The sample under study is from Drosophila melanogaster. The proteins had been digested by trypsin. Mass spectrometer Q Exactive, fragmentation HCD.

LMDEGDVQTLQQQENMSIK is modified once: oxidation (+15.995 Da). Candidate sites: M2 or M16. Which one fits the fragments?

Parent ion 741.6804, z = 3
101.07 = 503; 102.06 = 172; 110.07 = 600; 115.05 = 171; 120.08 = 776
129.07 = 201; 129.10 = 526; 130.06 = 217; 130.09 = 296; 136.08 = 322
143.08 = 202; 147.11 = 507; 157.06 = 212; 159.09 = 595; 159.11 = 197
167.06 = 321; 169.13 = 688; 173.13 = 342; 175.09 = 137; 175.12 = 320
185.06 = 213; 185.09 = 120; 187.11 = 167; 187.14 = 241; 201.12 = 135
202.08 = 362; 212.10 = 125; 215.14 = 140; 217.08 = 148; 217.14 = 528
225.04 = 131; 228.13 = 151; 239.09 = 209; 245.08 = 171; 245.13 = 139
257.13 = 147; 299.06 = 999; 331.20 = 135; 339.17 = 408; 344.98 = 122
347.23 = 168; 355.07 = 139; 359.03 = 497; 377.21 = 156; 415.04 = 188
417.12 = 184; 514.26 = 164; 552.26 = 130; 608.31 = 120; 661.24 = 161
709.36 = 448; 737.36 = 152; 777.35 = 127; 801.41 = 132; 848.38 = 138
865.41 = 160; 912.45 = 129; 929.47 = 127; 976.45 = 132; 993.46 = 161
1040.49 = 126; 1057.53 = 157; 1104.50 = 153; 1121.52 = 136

Evidence: b6 at 661.24, y7 at 865.41 and y8 at 993.46. Fits M16. Does not fit M2. The modification is on M16: LMDEGDVQTLQQQENM[Oxidation]SIK.

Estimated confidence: 99%
Fragment matches: 101.07 (imm Q), 102.06 (imm E), 129.10 (y1-H2O), 130.09 (y1-NH3), 147.11 (y1), 217.14 (a2), 245.13 (b2), 347.23 (y3), 552.26 (y9-H2O^2), 608.31 (y5), 661.24 (b6), 737.36 (y6), 801.41 (y7-CH4SO), 848.38 (y7-NH3), 865.41 (y7), 929.47 (y8-CH4SO), 976.45 (y8-NH3), 993.46 (y8), 1057.53 (y9-CH4SO), 1104.50 (y9-NH3), 1121.52 (y9)